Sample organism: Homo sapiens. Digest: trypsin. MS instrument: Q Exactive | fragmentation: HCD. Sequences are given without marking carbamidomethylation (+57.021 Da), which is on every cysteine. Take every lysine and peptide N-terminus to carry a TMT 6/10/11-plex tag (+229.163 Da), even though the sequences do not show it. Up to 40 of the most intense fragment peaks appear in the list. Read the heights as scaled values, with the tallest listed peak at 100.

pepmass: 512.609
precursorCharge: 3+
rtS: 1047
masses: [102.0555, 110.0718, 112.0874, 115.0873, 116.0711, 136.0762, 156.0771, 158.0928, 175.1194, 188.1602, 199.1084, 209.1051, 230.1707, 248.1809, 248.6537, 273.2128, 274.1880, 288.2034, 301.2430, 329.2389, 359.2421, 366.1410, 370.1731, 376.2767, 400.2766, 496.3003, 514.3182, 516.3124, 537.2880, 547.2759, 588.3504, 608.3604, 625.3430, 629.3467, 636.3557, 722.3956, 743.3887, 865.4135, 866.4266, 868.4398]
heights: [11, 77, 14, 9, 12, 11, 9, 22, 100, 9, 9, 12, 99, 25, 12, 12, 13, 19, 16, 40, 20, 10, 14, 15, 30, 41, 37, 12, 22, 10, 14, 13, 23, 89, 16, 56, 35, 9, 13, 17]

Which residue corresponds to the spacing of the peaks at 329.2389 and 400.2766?
Observed difference: 71.0377. Matching residue: alanine (A). Residue mass: 71.0371.

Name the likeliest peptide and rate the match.
VANDNAPEHALR
Confidence: confident, 99%
Other possibilities: none found

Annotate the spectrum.
102.0555 = immonium E; 110.0718 = immonium H; 112.0874 = immonium R-NH3; 158.0928 = y1-NH3; 175.1194 = y1; 209.1051 = internal HA; 230.1707 = tag ion; 248.6537 = y4++; 288.2034 = y2; 301.2430 = a1; 329.2389 = b1; 359.2421 = y3; 400.2766 = b2; 496.3003 = y4; 514.3182 = b3; 625.3430 = y5; 629.3467 = b4; 722.3956 = y6; 743.3887 = b5

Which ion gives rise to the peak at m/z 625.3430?
The ion y5 accounts for m/z 625.3430: the last 5 residues (EHALR), charge 1+.

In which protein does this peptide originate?
Ragulator complex protein LAMTOR3 (LAMTOR3, Q9UHA4), residues 35 to 46.

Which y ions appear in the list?
y1, y2, y3, y4, y5 and y6.